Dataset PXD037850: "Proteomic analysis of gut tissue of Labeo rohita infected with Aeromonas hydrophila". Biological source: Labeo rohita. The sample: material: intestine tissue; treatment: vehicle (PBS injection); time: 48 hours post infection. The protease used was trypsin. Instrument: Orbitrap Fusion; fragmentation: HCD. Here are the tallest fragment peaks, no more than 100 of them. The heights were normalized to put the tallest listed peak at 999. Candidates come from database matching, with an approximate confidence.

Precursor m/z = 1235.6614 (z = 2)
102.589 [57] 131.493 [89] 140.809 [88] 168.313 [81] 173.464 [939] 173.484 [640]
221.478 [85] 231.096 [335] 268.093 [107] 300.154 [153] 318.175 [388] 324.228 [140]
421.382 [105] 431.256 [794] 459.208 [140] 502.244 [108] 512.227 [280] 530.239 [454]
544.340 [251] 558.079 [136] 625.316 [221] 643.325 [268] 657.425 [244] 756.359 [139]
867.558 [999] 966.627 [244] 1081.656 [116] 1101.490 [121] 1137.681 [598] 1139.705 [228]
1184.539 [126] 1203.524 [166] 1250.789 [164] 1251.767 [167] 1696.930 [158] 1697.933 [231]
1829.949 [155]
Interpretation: TELDALMTDETIGNVPILILGNK
Confidence: confident
Next best: none close
PTMs: none
Elemental formula: C108H184N26O37S
Mass error: +1.9 ppm
Matched intensity: 65%
Backbone bonds with an ion: 13 of 22
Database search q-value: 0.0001
Protein match: small monomeric GTPase (ROHU_008522, A0A498LDZ5)
Residues: 175-197
Organism: Labeo rohita
Peak assignments: b2 (231.096), int. LDA (300.154), y3 (318.175), int. PIL (324.228), y4 (431.256), b4 (459.208), a5 (502.244), b5-H2O (512.227), b5 (530.239), y5 (544.340), b6-H2O (625.316), b6 (643.325), y6 (657.425), b7-H2O (756.359), y8 (867.558), y9 (966.627), y11 (1137.681), y12 (1250.789), y16 (1696.930), y16 isotope (1697.933)